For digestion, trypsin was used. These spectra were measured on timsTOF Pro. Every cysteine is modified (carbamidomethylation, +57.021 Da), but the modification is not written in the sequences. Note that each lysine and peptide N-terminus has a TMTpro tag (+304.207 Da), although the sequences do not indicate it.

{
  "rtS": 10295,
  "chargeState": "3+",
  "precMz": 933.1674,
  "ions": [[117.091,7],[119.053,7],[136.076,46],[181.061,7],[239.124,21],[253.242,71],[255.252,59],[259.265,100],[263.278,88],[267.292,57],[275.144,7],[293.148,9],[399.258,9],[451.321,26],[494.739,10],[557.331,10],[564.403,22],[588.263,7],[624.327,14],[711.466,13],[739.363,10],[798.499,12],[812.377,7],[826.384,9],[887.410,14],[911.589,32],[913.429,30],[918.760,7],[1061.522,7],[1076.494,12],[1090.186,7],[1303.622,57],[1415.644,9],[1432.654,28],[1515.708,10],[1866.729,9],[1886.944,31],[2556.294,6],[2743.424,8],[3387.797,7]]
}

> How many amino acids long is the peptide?
The peptide has 19 residues.

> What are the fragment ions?
451.32 y1 +K, 564.40 y2 +L, 711.47 y3 +F, 798.50 y4 +S, 911.59 y5 +L, 624.33 b3 +TM(ox)A, 739.36 b4 +D, 826.38 b5 +S, 913.43 b6 +S, 1076.49 b7 +Y, 1303.62 b9 +NL, 1432.65 b10 +E, 1886.94 b14, 1415.64 b10-NH3, 136.08 Y immonium

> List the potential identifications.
{"TM(ox)ADSSYNLEVQNILSFLK": "99%"}

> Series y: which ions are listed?
y1, y2, y3, y4 and y5.

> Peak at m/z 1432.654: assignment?
The ion b10 gives the peak at m/z 1432.654; it corresponds to the first 10 residues (TMADSSYNLE), charge 1+.